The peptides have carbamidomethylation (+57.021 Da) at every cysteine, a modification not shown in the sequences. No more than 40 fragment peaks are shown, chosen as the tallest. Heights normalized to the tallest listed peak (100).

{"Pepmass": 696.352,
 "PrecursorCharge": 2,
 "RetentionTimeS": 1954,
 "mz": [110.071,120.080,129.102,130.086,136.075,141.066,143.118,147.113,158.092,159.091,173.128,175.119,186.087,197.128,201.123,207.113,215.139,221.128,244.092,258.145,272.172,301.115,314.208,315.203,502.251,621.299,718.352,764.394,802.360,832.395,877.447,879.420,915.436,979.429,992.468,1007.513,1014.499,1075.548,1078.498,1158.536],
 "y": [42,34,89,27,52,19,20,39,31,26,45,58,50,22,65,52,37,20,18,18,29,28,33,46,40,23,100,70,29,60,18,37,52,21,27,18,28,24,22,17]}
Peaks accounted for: Y immonium (136.075), y1-17 (158.092), a2 (173.128), y1 (175.119), b2 (201.123), b3 (314.208), y5 (621.299), y6 (718.352), y7 (832.395), y8-64 (915.436), y8 (979.429), b9-17 (1014.499), y9 (1078.498)
Peptide call: SIIVM[Oxidation]NPPYGER
Conf.: 99%
Modifications: oxidation on M5 | Molecular formula: C61H98N16O19S | Bonds covered: 7 of 11 | Neutral mass: 1390.689 Da
Another precursor seems to contribute: NADVDGNYLDPAK, 2+, precursor 696.32. Ions: y1 (147.113), b2 (186.087), b3 (301.115), y3 (315.203), y8 (877.447), y9 (992.468)

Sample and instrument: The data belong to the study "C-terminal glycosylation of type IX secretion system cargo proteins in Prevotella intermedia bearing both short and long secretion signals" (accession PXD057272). Material from Prevotella intermedia ATCC 25611 = DSM 20706 was analysed. Cleavage enzyme: trypsin. Instrument | Orbitrap Fusion Lumos.